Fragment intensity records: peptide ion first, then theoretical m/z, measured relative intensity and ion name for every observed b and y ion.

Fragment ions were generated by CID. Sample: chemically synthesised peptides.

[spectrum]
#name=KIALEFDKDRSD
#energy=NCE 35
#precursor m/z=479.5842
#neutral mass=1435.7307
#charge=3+
# m/e	Relative	assignment
157.115	51	b3++
189.093	2	y3++
221.077	12	y2
242.186	52	b2
278.179	15	b5++
310.654	302	y5++
313.223	24	b3
368.167	165	y6++
377.178	85	y3
409.226	61	b7++
426.307	131	b4
441.701	1000	y7++
492.205	117	y4
506.223	50	y8++
555.350	163	b5
562.765	89	y9++
598.283	917	y10++
608.838	20	b10++
620.300	86	y5
652.354	230	b11++
654.825	683	y11++
702.419	49	b6
735.327	131	y6
817.445	59	b7
882.395	25	y7
1011.438	10	y8
1060.567	2	b9
1124.522	2	y9
1195.559	11	y10

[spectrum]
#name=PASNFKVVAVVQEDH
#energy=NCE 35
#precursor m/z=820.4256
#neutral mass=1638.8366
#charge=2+
# m/e	Relative	assignment
256.129	14	b3
271.104	80	y2
370.172	83	b4
399.193	5	y7++
400.146	110	y3
422.240	4	b8++
498.261	13	y9++
507.293	16	b10++
517.241	158	b5
528.205	131	y4
562.309	16	y10++
620.856	14	b12++
627.273	794	y5
635.843	11	y11++
645.336	304	b6
685.377	28	b13++
692.865	39	y12++
726.342	738	y6
736.381	369	y13++
742.891	127	b14++
744.404	354	b7
771.899	137	y14++
797.379	1000	y7
843.472	435	b8
896.447	784	y8
914.509	248	b9
995.516	715	y9
1013.578	788	b10
1112.646	503	b11
1123.611	401	y10
1240.705	147	b12
1270.679	121	y11
1369.747	144	b13
1384.722	24	y12
1471.754	14	y13
1484.774	504	b14

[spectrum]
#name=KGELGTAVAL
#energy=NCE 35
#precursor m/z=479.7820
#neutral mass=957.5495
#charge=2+
# m/e	Relative	assignment
132.102	1	y1
186.124	5	b2
203.139	471	y2
243.140	5	b5++
293.663	1	b6++
302.207	44	y3
315.166	16	b3
329.182	7	b7++
373.245	25	y4
378.716	109	b8++
414.235	682	b9++
428.250	44	b4
474.292	1	y5
485.272	4	b5
531.314	30	y6
586.320	44	b6
644.398	24	y7
657.357	104	b7
756.425	1000	b8
773.440	4	y8
827.462	760	b9

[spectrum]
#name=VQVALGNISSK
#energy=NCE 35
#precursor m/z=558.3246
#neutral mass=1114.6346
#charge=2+
# m/e	Relative	assignment
228.134	386	b2
234.145	32	y2
303.166	4	y6++
321.177	90	y3
327.203	241	b3
359.708	13	y7++
395.227	22	y8++
398.240	104	b4
434.261	26	y4
444.761	310	y9++
508.790	87	y10++
511.324	403	b5
548.304	57	y5
568.345	22	b6
605.325	558	y6
682.388	25	b7
718.409	200	y7
789.446	534	y8
795.472	81	b8
882.504	47	b9
888.515	1000	y9
969.536	48	b10
1016.573	16	y10

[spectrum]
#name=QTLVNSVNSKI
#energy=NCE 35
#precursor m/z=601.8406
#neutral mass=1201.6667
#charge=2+
# m/e	Relative	assignment
230.114	86	b2
260.197	107	y2
324.190	74	y6++
343.198	69	b3
347.229	140	y3
381.211	10	y7++
430.745	42	y8++
442.266	133	b4
461.272	442	y4
487.287	71	y9++
536.293	117	b10++
556.309	100	b5
560.340	160	y5
643.341	17	b6
647.372	368	y6
742.409	47	b7
761.415	1000	y7
856.452	48	b8
860.484	287	y8
943.484	62	b9
973.568	231	y9
1071.579	19	b10
1074.615	11	y10

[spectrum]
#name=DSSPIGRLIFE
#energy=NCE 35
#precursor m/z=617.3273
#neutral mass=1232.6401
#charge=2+
# m/e	Relative	assignment
203.066	4	b2
290.098	8	b3
295.129	696	y2
339.203	1	y5++
357.182	3	b7++
387.151	10	b4
408.213	45	y3
413.725	11	b8++
424.255	9	y7++
470.267	53	b9++
472.782	670	y8++
500.235	42	b5
516.298	227	y9++
521.297	63	y4
543.801	445	b10++
557.257	9	b6
559.814	7	y10++
677.398	19	y5
713.358	45	b7
734.420	164	y6
826.442	113	b8
847.504	26	y7
939.526	1000	b9
944.556	142	y8
1031.588	13	y9
1086.594	155	b10

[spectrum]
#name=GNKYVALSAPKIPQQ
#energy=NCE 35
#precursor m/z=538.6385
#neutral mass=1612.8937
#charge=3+
# m/e	Relative	assignment
172.072	1	b2
275.135	6	y2
281.653	3	b5++
300.167	7	b3
307.187	1	y5++
317.171	1	b6++
355.713	322	y6++
372.188	171	y3
373.713	40	b7++
391.232	52	y7++
417.229	44	b8++
434.748	102	y8++
452.748	413	b9++
463.230	10	b4
485.272	12	y4
491.290	23	y9++
501.274	35	b10++
562.298	12	b5
565.322	20	b11++
576.343	48	y11++
613.367	25	y5
621.864	312	b12++
633.336	28	b6
657.874	12	y12++
670.390	56	b13++
710.420	811	y6
734.420	1000	b14++
746.420	53	b7
778.943	1	y14++
781.457	20	y7
833.452	26	b8
868.489	26	y8
904.489	67	b9
1129.636	1	b11
1151.678	1	y11
1242.720	2	b12
1339.773	1	b13

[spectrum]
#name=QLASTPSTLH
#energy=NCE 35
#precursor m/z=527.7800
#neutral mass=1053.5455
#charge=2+
# m/e	Relative	assignment
156.077	163	y1
242.150	129	b2
269.161	44	y2
277.650	10	y5++
313.187	65	b3
328.174	10	y6++
370.208	33	y3
371.690	21	y7++
400.219	25	b4
407.209	37	y8++
457.241	37	y4
501.267	926	b5
554.293	1000	y5
598.320	13	b6
655.341	245	y6
685.352	15	b7
742.373	155	y7
786.399	9	b8
813.410	276	y8
899.483	186	b9
926.494	25	y9

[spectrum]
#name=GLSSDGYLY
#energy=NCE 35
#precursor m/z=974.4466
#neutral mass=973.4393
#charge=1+
# m/e	Relative	assignment
295.165	18	y2
345.177	3	b4
458.229	20	y3
460.204	80	b5
515.250	40	y4
517.225	28	b6
630.277	49	y5
680.289	521	b7
717.309	71	y6
793.373	1000	b8
804.341	164	y7
917.425	7	y8

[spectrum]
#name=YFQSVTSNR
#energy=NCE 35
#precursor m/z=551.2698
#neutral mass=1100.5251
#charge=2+
# m/e	Relative	assignment
175.119	8	y1
239.124	2	y4++
289.162	48	y2
311.139	222	b2
332.175	36	y6++
376.194	227	y3
396.204	184	y7++
439.198	221	b3
469.738	82	y8++
477.242	1000	y4
526.230	91	b4
576.310	194	y5
625.298	231	b5
663.342	742	y6
726.346	81	b6
791.401	705	y7
813.378	12	b7
927.421	8	b8
938.469	21	y8

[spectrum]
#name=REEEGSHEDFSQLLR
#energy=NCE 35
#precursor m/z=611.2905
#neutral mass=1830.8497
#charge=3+
# m/e	Relative	assignment
175.119	20	y1
201.147	6	y3++
208.100	3	b3++
265.176	1	y4++
286.151	33	b2
288.203	44	y2
301.132	7	b5++
308.692	4	y5++
382.227	54	y6++
401.287	88	y3
413.178	419	b7++
415.194	76	b3
477.699	545	b8++
504.261	10	y8++
529.346	144	y4
535.213	1000	b9++
544.236	200	b4
572.791	121	y9++
601.258	90	b5
616.307	146	y10++
616.378	146	y5
644.818	182	y11++
652.263	74	b11++
688.290	364	b6
709.339	56	y12++
716.292	152	b12++
763.446	503	y6
772.834	229	b13++
773.860	63	y13++
825.349	184	b7
829.376	106	b14++
838.382	32	y14++
878.473	628	y7
954.391	13	b8
1007.516	379	y8
1069.418	9	b9
1144.575	5	y9
1216.487	7	b10
1288.628	2	y11
1303.519	3	b11
1417.671	1	y12
1544.661	1	b13